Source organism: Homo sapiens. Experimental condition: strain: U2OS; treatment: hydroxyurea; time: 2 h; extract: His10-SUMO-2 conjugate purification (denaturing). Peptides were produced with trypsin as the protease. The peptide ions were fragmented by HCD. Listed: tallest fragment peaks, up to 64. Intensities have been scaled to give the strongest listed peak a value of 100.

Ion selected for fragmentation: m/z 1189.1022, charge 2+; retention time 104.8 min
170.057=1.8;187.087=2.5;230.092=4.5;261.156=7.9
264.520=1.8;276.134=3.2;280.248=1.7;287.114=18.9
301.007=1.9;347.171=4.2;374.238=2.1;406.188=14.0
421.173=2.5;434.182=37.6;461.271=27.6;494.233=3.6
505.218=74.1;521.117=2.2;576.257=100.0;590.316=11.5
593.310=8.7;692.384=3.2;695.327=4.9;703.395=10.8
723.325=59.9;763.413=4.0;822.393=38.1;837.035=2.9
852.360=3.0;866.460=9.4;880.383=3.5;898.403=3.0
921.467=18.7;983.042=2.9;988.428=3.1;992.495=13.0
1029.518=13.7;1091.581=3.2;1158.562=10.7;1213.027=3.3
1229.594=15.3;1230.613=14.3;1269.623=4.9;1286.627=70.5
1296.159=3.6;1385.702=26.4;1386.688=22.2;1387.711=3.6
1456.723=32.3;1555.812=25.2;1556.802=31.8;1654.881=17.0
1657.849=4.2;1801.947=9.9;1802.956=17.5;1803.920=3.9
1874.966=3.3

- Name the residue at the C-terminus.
  K (lysine).

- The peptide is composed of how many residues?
  It has 21 residues.

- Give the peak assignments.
  230.092 b1+ | 261.156 y2+ | 276.134 int GFA | 287.114 b2+ | 347.171 int GFAA | 374.238 y3+ | 406.188 a3+ | 421.173 int GAEY | 434.182 b3+ | 461.271 y4+ | 505.218 b4+ | 576.257 b5+ | 590.316 y5+ | 695.327 a6+ | 703.395 y6+ | 723.325 b6+ | 822.393 b7+ | 866.460 y7+ | 921.467 b8+ | 992.495 b9+ | 1029.518 y8+ | 1091.581 b10+ | 1158.562 y9+ | 1229.594 y10+ | 1269.623 y11-NH3+ | 1286.627 y11+ | 1385.702 y12+ | 1456.723 y13+ | 1555.812 y14+ | 1654.881 y15+ | 1801.947 y16+ | 1802.956 y16+ iso1

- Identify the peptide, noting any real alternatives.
  (carb)-WGFAAFVVAVGAEYYLESLNK (0.99)